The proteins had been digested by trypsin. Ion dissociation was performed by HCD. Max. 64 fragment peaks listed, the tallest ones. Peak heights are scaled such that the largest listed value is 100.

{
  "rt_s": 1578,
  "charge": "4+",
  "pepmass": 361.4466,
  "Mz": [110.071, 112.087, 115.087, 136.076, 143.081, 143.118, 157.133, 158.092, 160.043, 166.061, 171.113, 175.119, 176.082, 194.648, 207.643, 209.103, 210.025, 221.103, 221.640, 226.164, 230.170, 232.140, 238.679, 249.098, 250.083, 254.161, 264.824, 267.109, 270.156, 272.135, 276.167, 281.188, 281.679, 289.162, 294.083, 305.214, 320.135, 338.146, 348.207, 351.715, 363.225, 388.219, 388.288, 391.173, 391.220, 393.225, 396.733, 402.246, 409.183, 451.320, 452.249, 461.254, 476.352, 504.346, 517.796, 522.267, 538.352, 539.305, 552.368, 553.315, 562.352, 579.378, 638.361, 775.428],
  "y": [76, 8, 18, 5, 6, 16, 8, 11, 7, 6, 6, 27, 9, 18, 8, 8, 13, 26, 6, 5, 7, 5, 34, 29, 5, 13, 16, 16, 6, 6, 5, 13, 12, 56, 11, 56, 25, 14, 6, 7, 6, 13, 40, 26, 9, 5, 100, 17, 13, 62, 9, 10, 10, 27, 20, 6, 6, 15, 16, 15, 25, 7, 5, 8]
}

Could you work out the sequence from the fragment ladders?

The precursor has m/z 361.4466 and charge 4+, which gives a neutral mass of 1441.757 Da.

From the C-terminus, the y series, with water plus one proton (19.018) as its origin:
y1 175.119: +156.101 = R
y2 232.140: +57.021 = G
y3 289.162: +57.022 = G
y4 402.246: +113.084 = L/I
y5 539.305: +137.059 = H
Subtracting the last y ion from MH+: 903.46 = unidentified residues

b series | from N-terminus | start H+ (1.007):
b2 267.109: +266.102 = possibly E + H (order not shown)
b3 338.146: +71.037 = A
b4 409.183: +71.037 = A
b5 522.267: +113.084 = L/I

From b 522.267, y 539.305 and the neutral mass: 382.20 = unidentified residues

What the steps support is (266.102 Da)AAL(382.20 Da)HLGGR; they leave the rest open. L is written for L/I.

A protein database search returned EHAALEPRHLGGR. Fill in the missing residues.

266.102 Da is EH, whose residues add up to 266.102.
382.20 Da is EPR, whose residues add up to 382.196.
Its calculated mass is 1441.754 Da, and the precursor gives 1441.757.

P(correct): 0.99
Assignments: 110.071 is immonium H; 112.087 is immonium R-NH3; 115.087 is internal-AA-CO; 143.081 is internal-AA; 143.118 is internal-LG-CO; 158.092 is y1-NH3; 171.113 is internal-LG; 175.119 is y1; 209.103 is internal-HA; 232.140 is y2; 249.098 is b2-H2O; 254.161 is internal-PR; 264.824 is y7+++; 267.109 is b2; 270.156 is y5++; 272.135 is y3-NH3; 289.162 is y3; 320.135 is b3-H2O; 338.146 is b3; 348.207 is y6++; 388.219 is y7-NH3++; 391.173 is b4-H2O; 391.220 is internal-PRH; 393.225 is internal-HAAL; 396.733 is y7++; 402.246 is y4; 409.183 is b4; 452.249 is y8-H2O++; 461.254 is y8++; 517.796 is y9++; 522.267 is b5; 539.305 is y5; 553.315 is y10++; 775.428 is y7-NH3